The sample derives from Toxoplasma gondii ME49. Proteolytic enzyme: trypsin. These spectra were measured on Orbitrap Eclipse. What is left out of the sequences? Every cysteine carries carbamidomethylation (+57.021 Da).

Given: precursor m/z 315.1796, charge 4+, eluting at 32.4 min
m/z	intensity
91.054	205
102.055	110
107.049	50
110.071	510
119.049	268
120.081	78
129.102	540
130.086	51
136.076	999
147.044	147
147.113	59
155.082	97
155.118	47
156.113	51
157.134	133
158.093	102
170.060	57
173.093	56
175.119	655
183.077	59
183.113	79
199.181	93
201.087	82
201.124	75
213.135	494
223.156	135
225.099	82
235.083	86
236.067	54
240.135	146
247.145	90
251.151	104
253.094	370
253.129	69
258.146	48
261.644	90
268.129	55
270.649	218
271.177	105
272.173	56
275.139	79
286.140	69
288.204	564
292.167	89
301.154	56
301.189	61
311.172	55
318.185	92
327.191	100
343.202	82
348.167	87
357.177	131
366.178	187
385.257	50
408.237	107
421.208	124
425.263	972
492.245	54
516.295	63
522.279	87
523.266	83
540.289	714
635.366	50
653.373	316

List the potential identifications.
YKEAILDHIR (prob. 0.99)

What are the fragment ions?
  102.055 E immonium
  110.071 H immonium
  136.076 Y immonium
  158.093 y1-NH3
  173.093 int(EA-CO)
  175.119 y1
  183.077 int(EA-H2O)
  201.087 int(EA)
  213.135 y3++
  223.156 int(HI-CO)
  225.099 int(DH-CO)
  240.135 int(KE-H2O)
  251.151 int(HI)
  253.094 int(DH)
  258.146 int(KE)
  261.644 y4-H2O++
  270.649 y4++
  271.177 y2-NH3
  275.139 b2-NH3
  288.204 y2
  292.167 b2
  318.185 y5-H2O++
  327.191 y5++
  366.178 int(LDH)
  408.237 y3-NH3
  421.208 b3
  425.263 y3
  492.245 b4
  522.279 y4-H2O
  523.266 y4-NH3
  540.289 y4
  635.366 y5-H2O
  653.373 y5